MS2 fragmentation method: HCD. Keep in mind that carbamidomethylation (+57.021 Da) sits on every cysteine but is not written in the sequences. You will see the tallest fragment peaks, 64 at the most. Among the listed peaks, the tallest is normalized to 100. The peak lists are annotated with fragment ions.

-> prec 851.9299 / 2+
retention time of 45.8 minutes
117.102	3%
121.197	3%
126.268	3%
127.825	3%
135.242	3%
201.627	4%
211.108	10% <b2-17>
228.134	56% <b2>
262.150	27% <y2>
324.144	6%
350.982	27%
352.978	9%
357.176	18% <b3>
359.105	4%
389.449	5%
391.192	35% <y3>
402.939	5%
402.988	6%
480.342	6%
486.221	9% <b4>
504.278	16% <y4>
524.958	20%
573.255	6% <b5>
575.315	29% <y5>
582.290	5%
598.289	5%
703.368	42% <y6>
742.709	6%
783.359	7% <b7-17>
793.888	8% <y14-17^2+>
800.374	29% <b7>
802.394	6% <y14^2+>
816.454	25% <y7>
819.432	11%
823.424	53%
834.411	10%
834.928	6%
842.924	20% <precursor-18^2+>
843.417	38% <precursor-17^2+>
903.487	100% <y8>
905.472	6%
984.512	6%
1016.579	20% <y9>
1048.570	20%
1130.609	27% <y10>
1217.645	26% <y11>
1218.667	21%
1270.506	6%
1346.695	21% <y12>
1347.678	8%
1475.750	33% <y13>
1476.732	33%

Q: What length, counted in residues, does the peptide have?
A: Number of residues: 15.

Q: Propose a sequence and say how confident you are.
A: {"VQEESNLSLQALESR": 0.99}